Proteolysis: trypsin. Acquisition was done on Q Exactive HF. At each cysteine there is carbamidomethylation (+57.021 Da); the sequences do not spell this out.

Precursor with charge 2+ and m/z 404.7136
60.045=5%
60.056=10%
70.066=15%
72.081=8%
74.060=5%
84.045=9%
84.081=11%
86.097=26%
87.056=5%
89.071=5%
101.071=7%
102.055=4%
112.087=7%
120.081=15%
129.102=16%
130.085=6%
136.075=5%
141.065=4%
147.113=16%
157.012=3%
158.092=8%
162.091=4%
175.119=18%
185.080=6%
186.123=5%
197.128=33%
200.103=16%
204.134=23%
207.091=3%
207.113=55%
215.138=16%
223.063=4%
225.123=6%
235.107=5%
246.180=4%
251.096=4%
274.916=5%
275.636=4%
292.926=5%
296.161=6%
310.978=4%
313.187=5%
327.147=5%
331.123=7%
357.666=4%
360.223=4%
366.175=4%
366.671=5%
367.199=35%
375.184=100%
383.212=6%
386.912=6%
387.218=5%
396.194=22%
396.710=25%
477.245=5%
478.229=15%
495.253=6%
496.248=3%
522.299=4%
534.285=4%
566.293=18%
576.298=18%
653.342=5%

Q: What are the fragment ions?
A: 84.045 is immonium E-H2O; 84.081 is immonium K-NH3; 86.097 is immonium L/I; 101.071 is immonium Q; 102.055 is a1; 129.102 is y1-H2O; 130.085 is y1-NH3; 136.075 is immonium Y; 147.113 is y1; 186.123 is y2-H2O; 204.134 is y2; 215.138 is a2; 225.123 is b2-H2O; 296.161 is b3-H2O; 313.187 is int LAQ; 367.199 is y3; 396.194 is parent-NH3(2+); 477.245 is y4-H2O; 478.229 is y4-NH3; 495.253 is y4; 566.293 is y5

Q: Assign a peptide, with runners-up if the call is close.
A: ELAQYGK
Chance of being right: 99%
Lower-ranked matches: -

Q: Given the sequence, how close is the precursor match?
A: With a calculated m/z of 404.7136, the error comes to 0.0 ppm.